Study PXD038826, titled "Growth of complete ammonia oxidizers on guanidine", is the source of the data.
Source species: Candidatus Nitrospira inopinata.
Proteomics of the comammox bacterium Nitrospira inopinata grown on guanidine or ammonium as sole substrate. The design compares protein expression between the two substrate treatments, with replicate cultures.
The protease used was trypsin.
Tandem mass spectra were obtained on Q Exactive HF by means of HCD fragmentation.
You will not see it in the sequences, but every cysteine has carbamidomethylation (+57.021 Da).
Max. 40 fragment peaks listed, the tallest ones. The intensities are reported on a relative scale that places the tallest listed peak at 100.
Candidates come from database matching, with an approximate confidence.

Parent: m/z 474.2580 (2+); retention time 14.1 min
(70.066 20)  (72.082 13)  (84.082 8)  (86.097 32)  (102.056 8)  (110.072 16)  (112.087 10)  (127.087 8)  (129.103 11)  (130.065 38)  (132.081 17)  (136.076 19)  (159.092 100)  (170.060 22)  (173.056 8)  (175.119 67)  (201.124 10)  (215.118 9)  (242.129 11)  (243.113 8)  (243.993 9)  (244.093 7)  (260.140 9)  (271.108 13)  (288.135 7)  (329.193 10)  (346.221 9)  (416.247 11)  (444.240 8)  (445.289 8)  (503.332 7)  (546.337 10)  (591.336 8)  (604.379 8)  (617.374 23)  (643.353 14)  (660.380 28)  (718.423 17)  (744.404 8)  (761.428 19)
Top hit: WTNTVK(carb)R
Assignment confidence: strong, 90%
Lower-ranked matches: none close
Mods: carbamylation on K6; Formula: C41H66N14O12; Calculated mass: 946.4985 Da; Matched intensity: 48%; Backbone bonds with an ion: 6 of 6; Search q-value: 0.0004; Species: Candidatus Nitrospira; Order taken from the database: none
Assignments: 72.082 = imm V | 112.087 = imm R-NH3 | 159.092 = imm W | 175.119 = y1 | 201.124 = internal TV | 260.140 = a2 | 288.135 = b2 | 329.193 = y2-NH3 | 346.221 = y2 | 445.289 = y3 | 546.337 = y4 | 643.353 = y5-NH3 | 660.380 = y5 | 744.404 = y6-NH3 | 761.428 = y6